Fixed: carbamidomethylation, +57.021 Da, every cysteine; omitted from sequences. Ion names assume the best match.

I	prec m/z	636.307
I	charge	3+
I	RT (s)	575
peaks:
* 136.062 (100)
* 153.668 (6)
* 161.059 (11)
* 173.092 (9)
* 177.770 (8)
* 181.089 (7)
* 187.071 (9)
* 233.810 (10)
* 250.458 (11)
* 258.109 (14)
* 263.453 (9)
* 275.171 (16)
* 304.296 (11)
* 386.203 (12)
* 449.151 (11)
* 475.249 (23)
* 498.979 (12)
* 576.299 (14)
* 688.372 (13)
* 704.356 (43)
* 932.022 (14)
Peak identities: 275.171 y3 +GAK | 475.249 y5 +AE | 576.299 y6 +T | 704.356 y8 +GA | 386.203 y4-H2O | 258.109 int EGA
Interpretation: SKKESGEGAEAEGATAEGAK
Probability: 60%
Precursor neutral mass: 1905.899 Da

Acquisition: Species sampled: Mus musculus. Cell proteins acetone-precipitated, dissolved in urea, trypsin-digested, reduced with DTT, alkylated with IAA, C18 cleanup; C18 Hypersil Gold 90 min gradient; Q Exactive DDA top7, CID with ion-trap fragment spectra; spectral counting. Digestion enzyme: trypsin. Recorded on Q Exactive.